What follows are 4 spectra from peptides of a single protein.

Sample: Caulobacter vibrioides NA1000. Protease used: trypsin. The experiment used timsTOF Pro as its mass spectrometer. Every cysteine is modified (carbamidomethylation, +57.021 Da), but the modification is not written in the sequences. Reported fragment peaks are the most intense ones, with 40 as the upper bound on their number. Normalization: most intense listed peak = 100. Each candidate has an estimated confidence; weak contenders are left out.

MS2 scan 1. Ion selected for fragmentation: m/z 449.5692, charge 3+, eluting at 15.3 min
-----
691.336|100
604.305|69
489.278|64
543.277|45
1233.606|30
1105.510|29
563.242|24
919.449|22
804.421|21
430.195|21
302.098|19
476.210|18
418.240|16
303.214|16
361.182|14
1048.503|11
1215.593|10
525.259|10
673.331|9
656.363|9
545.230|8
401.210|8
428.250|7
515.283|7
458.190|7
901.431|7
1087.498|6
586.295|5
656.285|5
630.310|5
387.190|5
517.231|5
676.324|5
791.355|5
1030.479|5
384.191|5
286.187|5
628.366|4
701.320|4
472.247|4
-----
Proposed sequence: LKGEDLSDADRK
Conf.: 99%
Fragment annotation: 286.187: y2-NH3; 302.098: int GED; 303.214: y2; 387.190: int LSDA; 401.210: y3-NH3; 418.240: y3; 428.250: b4; 430.195: int KGED; 472.247: y4-NH3; 489.278: y4; 515.283: a5; 543.277: b5; 586.295: y5-H2O; 604.305: y5; 628.366: a6; 656.363: b6; 673.331: y6-H2O; 691.336: y6; 804.421: y7; 901.431: y8-H2O; 919.449: y8; 1030.479: y9-H2O; 1087.498: y10-H2O; 1105.510: y10; 1215.593: y11-H2O; 1233.606: y11

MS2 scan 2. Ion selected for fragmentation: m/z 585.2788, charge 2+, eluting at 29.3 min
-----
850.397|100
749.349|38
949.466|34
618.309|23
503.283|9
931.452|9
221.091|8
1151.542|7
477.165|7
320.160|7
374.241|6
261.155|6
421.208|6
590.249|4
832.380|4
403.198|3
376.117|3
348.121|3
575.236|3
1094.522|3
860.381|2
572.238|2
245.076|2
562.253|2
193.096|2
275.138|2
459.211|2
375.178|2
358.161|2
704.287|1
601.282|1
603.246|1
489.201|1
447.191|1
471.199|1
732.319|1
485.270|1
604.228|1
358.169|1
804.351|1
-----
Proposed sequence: GYVTMDELNK
Conf.: 99%
Fragment annotation: 193.096: a2; 221.091: b2; 245.076: int DE; 261.155: y2; 320.160: b3; 348.121: int TMD; 358.161: int DEL; 374.241: y3; 375.178: y6^2; 376.117: int MDE; 403.198: b4-H2O; 421.208: b4; 447.191: int VTMD; 477.165: int TMDE; 485.270: y4-H2O; 489.201: int MDEL; 503.283: y4; 601.282: y5-NH3; 618.309: y5; 732.319: y6-NH3; 749.349: y6; 832.380: y7-H2O; 850.397: y7; 931.452: y8-H2O; 949.466: y8; 1094.522: y9-H2O

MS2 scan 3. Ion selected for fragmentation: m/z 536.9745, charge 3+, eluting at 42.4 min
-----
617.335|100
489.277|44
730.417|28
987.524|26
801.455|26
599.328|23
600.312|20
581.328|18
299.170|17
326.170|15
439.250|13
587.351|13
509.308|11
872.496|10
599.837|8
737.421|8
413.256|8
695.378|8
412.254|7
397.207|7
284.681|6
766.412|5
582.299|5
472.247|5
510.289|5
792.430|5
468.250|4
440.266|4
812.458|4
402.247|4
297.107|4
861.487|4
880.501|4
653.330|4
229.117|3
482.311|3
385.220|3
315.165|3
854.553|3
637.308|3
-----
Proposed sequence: NAILPIDAAIQSNLR
Conf.: 99%
Fragment annotation: 229.117: int ID; 299.170: b3; 315.165: int SNL; 326.170: int PID; 385.220: y3-NH3; 397.207: int PIDA; 402.247: y3; 412.254: b4; 472.247: y4-NH3; 489.277: y4; 509.308: b5; 581.328: int PIDAAI; 599.328: y11^2; 600.312: y5-NH3; 617.335: y5; 730.417: y6; 737.421: b7; 801.455: y7; 861.487: b9-H2O; 872.496: y8; 987.524: y9

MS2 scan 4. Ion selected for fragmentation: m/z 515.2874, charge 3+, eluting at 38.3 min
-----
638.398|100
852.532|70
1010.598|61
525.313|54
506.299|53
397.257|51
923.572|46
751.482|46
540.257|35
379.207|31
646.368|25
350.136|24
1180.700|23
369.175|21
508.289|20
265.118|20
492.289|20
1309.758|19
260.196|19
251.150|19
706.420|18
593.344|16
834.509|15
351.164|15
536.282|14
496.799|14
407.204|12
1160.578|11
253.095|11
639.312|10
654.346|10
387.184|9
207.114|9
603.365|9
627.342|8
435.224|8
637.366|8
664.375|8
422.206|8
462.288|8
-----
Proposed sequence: AYEGLSATIIQHLK
Conf.: 99%
Fragment annotation: 207.114: a2; 251.150: int HL; 260.196: y2; 350.136: int YEG; 379.207: int IQH; 387.184: int EGLS; 397.257: y3; 462.288: y8^2; 492.289: int IIQH; 496.799: y9-H2O^2; 508.289: y4-NH3; 525.313: y4; 638.398: y5; 646.368: y12-H2O^2; 751.482: y6; 834.509: y7-H2O; 852.532: y7; 923.572: y8; 1010.598: y9; 1180.700: y11; 1309.758: y12

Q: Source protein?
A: RNA polymerase sigma factor RpoD (rpoD, P52324).

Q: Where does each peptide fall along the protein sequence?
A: GYVTMDELNK (40-49), LKGEDLSDADRK (272-283), AYEGLSATIIQHLK (284-297), NAILPIDAAIQSNLR (566-580).

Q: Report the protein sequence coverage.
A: 8% of the protein: 51 of 652 residues.